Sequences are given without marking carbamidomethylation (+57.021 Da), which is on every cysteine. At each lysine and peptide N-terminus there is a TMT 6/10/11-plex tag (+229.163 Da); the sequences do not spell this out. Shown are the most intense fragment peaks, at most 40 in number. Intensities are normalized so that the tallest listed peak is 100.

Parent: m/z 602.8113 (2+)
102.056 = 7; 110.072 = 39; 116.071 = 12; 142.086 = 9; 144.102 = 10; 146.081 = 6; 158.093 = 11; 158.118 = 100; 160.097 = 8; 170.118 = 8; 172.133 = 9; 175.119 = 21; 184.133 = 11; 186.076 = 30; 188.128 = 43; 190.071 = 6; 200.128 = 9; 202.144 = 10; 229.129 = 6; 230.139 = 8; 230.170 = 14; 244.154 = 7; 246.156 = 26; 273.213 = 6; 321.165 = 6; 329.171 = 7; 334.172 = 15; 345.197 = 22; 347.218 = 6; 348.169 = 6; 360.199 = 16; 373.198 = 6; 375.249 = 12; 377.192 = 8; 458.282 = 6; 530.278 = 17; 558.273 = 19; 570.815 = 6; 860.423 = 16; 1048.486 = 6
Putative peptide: DLGGSGEGGAR
Confidence: confident, 99%
Modified residues: only the fixed ones
Formula: C45[13C]4H82N15[15N]O19
Precursor error: +2.8 ppm
Matched intensity: 25%
Bonds covered: 5 of 10
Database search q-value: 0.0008
Observed mass: 1203.608 Da
Order taken from the database: G3-E7
Fragment annotation:
ion	m/z
y2	246.156
b1	345.197
y1	175.119
y10	860.423
y4	360.199
intact tag	230.170
y1-NH3	158.093
E immonium	102.056
b2	458.282
y2-NH3	229.129

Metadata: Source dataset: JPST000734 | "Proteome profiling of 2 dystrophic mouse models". The origin of the sample is Mus musculus. Conditions of this sample: strain: C57BL/6 background; material: tibialis anterior muscle; health: mixed: healthy and Duchenne muscular dystrophy models; time: 80 weeks of age; multiplexed genotypes: wild type, mdx, mdx52 (3 mice each); fraction: IEF fraction 30. The digest was prepared with trypsin. Fragment spectra were generated by HCD and measured on Q Exactive.